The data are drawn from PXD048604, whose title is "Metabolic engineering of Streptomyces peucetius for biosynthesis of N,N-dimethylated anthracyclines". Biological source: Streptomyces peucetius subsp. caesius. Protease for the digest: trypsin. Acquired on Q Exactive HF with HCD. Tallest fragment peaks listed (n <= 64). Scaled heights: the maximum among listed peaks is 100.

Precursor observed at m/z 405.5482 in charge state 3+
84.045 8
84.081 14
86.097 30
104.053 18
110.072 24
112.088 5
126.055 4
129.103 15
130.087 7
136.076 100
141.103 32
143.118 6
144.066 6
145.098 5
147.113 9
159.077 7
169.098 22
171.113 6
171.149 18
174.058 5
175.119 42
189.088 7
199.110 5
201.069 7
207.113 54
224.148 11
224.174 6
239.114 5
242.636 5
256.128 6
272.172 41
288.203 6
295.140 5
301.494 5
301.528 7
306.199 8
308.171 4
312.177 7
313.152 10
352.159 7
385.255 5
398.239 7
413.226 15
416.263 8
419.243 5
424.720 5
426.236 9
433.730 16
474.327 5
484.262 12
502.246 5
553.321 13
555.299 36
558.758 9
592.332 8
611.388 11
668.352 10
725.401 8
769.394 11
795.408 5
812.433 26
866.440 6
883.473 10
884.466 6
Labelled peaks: {"y1": 175.119, "y2": 312.177, "y3": 413.226, "y3++": 207.113, "y4": 484.262, "y4++": 242.636, "y5": 555.299, "y7": 725.401, "y8": 812.433, "y9": 883.473, "y8-NH3": 795.408, "y9-NH3": 866.440, "y9-NH3++": 433.730, "int. PA-CO": 141.103, "int. GI-CO": 143.118, "int. AS": 159.077, "int. PA": 169.098, "int. GI": 171.113, "int. TH": 239.114, "int. PAS": 256.128, "int. PASG": 313.152, "int. PASGI": 426.236, "imm L/I": 86.097, "imm H": 110.072, "imm R-NH3": 112.088, "imm Y": 136.076}
Call: AYPASGIAATHR 99%
Modified residues: none
Explained intensity: 60%
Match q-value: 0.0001
Protein: Glutamate synthase large subunit (gltB, A0ABY6I6H1)
Taxon: Streptomyces peucetius
Measured neutral mass: 1213.623 Da